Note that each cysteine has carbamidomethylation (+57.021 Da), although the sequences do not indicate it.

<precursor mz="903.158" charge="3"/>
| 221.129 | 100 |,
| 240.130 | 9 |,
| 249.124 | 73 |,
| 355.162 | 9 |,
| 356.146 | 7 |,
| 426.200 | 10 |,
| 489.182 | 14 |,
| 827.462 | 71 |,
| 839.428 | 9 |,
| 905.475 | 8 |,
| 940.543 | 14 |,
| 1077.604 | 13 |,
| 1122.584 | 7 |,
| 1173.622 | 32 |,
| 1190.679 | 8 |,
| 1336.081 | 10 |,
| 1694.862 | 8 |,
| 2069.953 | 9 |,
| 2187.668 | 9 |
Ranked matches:
  TFLPAADALLEMMILHLPSPVTAQK [fairly high]
Modified residues: none; Molecular formula: C124H203N29O34S2; Matched intensity: 81%; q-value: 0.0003; Protein's organism: Verticillium dahliae; Residues whose order the peaks leave open: T1-F2, P4-I14, P18-K25
Annotation:
| 221.129 | 100 | <a2>,
| 240.130 | 9 | <n/a>,
| 249.124 | 73 | <b2>,
| 355.162 | 9 | <internal-PAAD>,
| 356.146 | 7 | <n/a>,
| 426.200 | 10 | <internal-PAADA>,
| 489.182 | 14 | <n/a>,
| 827.462 | 71 | <y8>,
| 839.428 | 9 | <y15-NH3++>,
| 905.475 | 8 | <n/a>,
| 940.543 | 14 | <y9>,
| 1077.604 | 13 | <y10>,
| 1122.584 | 7 | <n/a>,
| 1173.622 | 32 | <y22++>,
| 1190.679 | 8 | <y11>,
| 1336.081 | 10 | <n/a>,
| 1694.862 | 8 | <n/a>,
| 2069.953 | 9 | <n/a>,
| 2187.668 | 9 | <n/a>

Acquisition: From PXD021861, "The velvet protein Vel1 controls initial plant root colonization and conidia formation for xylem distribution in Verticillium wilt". Organism(s): Verticillium dahliae JR2. The sample: strain: JR2; material: mycelium; medium: potato dextrose medium; time: 72 h growth; extract: GFP-Trap affinity pull-down. Protease for the digest: trypsin. Mass spectrometer used: Q Exactive HF. Where isotope peaks gave a fragment's charge, it was converted to its singly charged m/z.